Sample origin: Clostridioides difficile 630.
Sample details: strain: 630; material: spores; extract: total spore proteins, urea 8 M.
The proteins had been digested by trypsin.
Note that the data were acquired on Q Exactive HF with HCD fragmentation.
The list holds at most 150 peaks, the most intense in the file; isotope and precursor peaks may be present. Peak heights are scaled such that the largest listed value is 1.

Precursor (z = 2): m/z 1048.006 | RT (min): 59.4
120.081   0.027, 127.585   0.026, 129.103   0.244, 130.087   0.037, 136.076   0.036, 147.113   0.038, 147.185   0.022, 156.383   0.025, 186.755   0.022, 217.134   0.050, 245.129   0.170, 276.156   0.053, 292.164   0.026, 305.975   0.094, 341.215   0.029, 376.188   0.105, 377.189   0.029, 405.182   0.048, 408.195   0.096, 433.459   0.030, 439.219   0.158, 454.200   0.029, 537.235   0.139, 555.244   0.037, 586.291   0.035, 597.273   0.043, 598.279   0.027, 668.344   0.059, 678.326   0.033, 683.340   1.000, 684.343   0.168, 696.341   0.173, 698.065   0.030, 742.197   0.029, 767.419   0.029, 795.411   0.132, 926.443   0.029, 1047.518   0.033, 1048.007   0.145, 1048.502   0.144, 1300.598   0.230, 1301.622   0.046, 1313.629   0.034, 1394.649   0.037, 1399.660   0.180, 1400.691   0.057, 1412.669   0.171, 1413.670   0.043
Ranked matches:
* KYSSMVVGTSESGVPFYEK 99%
Modified residues: none
Calculated mass: 2093.9980 Da
Share of listed intensity explained: 85%
Bonds covered: 11 of 18
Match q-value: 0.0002
Protein's organism: Clostridioides difficile
Observed mass: 2093.997 Da
Stretches of unproven order: K1-Y2, S3-M5, G8-E11, S12-G13
Explained peaks: immonium F 120.081, y1-H2O 129.103, y1-NH3 130.087, immonium Y 136.076, y1 147.113, internal PF-CO 217.134, internal PF 245.129, y2 276.156, b2 292.164, internal SSMV 405.182, internal PFY 408.195, y3 439.219, internal PFYE 537.235, y4 586.291, b5 597.273, b5 iso1 598.279, a6 668.344, b6-H2O 678.326, y5 683.340, y5 iso1 684.343, b6 696.341, b7 795.411, y8 926.443, precursor(2+) 1048.007, precursor(2+) iso1 1048.502, y12 1300.598, b13 1313.629, b14-H2O 1394.649, y13 1399.660, b14 1412.669, b14 iso1 1413.670